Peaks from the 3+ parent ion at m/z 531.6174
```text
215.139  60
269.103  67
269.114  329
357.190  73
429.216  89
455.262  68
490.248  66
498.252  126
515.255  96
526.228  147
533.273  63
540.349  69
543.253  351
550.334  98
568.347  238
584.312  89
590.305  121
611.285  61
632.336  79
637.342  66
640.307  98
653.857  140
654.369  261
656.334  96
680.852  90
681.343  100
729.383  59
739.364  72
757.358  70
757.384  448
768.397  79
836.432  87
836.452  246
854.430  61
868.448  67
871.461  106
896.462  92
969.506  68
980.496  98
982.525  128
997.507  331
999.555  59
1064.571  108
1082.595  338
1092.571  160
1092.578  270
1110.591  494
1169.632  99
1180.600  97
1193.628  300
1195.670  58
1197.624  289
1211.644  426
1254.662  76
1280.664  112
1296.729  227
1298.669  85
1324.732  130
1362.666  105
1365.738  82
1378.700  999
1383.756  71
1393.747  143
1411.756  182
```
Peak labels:
ion	m/z
y2 +SY	269.11
y7	836.45
y13	1378.70
b2 +TI	215.14
b8	757.38
b9 +P	854.43
b10 +K	982.53
b11 +Q	1110.59
b12 +T	1211.64
b13 +I	1324.73
b14 +S	1411.76
y13-H2O²⁺	680.85
y13-NH3²⁺	681.34
b9-H2O	836.43
b11-H2O	1092.58
b12-H2O	1193.63
b13-H2O²⁺	653.86
b14-H2O	1393.75
a11	1082.60
a13	1296.73
a14	1383.76
internal-GGKN	357.19
internal-PKQT	455.26
internal-PKQTI	568.35
ID: TIGGKNGEPKQTISY (secure)
Modifications: none
Elemental formula: C69H113N19O24
Calculated monoisotopic mass: 1591.8206 Da
Matched intensity: 56%
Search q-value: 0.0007
Residues the ladder does not order: T1-I2, G3-E8

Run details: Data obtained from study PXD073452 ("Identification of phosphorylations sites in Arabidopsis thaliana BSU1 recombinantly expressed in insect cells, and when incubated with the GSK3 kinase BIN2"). Source organism: Arabidopsis thaliana. The study maps in vitro phosphorylation sites of the Arabidopsis phosphatase BSU1 (Kelch domain, phosphatase domain and full-length protein) expressed in baculovirus-infected insect cells. The proteins were analysed alone (control) or after incubation with the GSK3 kinase BIN2 expressed in E. coli, with ATP and MgCl2. Protease used: chymotrypsin.